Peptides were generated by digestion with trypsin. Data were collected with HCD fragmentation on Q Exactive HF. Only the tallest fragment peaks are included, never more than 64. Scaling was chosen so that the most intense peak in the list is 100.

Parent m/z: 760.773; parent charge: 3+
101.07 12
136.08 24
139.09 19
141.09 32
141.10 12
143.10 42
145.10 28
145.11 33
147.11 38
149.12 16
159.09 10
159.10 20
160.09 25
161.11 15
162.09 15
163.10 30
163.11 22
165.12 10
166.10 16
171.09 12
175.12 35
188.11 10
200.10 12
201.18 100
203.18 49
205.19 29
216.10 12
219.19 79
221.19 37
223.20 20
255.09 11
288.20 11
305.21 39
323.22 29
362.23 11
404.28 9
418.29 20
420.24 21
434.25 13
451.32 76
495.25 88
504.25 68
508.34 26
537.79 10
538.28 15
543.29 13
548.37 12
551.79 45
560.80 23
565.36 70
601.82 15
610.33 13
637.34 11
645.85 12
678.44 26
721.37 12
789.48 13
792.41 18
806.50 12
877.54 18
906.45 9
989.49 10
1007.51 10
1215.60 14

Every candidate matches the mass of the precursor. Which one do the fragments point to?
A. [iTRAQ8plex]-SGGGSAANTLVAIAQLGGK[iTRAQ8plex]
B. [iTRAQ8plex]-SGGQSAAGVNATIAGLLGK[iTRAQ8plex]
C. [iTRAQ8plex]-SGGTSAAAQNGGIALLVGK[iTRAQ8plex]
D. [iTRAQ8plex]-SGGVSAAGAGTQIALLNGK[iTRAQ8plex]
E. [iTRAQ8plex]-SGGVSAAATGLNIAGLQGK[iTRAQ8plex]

A
Count the b and y ions that match: 10 for A, 4 for B, 2 for C, 2 for D and 4 for E.

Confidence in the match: 99%
Fragment ions: y1 at 451.32, y3 at 565.36, whole tag at 305.21, y2 at 508.34, y4 at 678.44, y6 at 877.54, b7 at 792.41, y5-NH3 at 789.48, Imm-Q at 101.07, b6 at 721.37, y5 at 806.50, b9 at 1007.51, b9-H2O at 989.49, b8 at 906.45